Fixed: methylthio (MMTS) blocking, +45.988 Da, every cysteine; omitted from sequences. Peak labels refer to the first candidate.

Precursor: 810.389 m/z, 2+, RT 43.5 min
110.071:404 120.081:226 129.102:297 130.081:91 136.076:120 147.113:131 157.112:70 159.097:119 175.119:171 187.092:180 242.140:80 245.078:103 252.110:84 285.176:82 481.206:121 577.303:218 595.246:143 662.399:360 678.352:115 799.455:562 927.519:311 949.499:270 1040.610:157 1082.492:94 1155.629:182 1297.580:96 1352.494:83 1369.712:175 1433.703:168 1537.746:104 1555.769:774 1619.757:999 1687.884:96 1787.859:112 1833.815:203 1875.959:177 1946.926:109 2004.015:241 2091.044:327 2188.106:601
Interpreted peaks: 110.071: imm(H) | 120.081: imm(F) | 175.119: y1 | 252.110: int. HGG | 662.399: y6 | 799.455: y7 | 927.519: y8 | 1040.610: y9 | 1155.629: y10 | 1369.712: y12-CH4SO | 1433.703: y12
Proposed sequence: GEMM[Oxidation]DLQHGGLFLR
Conf.: more likely than not, 75%
Could also be: GEM[Oxidation]MDLQHGGLFLR, less likely, 20%
Measured neutral mass: 1618.763 Da

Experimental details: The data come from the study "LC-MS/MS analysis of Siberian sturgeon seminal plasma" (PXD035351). organism=Acipenser baerii. Experimental condition: material: seminal plasma; treatment: LH-RH injection. Digestion enzyme: trypsin. Instrument of acquisition: Orbitrap Exploris 480.